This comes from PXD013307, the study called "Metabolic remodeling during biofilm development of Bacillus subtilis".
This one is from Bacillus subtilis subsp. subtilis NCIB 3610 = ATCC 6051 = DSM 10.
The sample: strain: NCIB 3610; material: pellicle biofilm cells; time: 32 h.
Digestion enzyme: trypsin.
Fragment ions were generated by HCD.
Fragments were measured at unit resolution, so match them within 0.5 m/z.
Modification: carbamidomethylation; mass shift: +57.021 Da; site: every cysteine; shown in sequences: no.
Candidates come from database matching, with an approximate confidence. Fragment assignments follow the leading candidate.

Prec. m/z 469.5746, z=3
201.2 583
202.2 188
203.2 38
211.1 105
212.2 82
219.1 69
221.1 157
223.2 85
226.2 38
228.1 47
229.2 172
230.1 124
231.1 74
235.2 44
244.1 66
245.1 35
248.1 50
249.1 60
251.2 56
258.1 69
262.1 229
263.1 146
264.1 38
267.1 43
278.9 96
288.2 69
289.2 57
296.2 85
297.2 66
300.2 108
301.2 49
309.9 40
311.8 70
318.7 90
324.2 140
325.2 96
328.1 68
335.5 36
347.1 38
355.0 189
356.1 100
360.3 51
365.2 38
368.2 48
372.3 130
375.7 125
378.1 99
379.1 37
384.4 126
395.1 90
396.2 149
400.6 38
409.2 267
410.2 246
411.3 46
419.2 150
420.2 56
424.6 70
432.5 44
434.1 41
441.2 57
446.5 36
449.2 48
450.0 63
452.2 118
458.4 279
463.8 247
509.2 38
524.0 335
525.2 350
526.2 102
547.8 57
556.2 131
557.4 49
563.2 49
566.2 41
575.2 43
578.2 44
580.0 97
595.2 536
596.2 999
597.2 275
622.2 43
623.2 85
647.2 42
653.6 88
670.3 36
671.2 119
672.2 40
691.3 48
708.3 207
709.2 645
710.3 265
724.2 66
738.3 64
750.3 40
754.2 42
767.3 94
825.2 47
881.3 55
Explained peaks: 288.2 [y2] | 419.2 [y3] | 556.2 [y4] | 278.9 [y4^2+] | 670.3 [y5] | 767.3 [y6] | 384.4 [y6^2+] | 378.1 [y9^3+] | 395.1 [b3-H2O] | 396.2 [b3-NH3] | 248.1 [a2] | 463.8 [precursor-H2O^3+] | 420.2 [y3 M+1]
Top candidate: QFHINPNHMLR (99%)
Modified residues: none
Theoretical neutral mass: 1405.7037 Da
Mass error: -1.2 ppm
Matched intensity: 12%
Bond coverage: 6 of 10
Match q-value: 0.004
Species: Bacillus subtilis
Stretches of unproven order: Q1-F2, H3-N5, L10-R11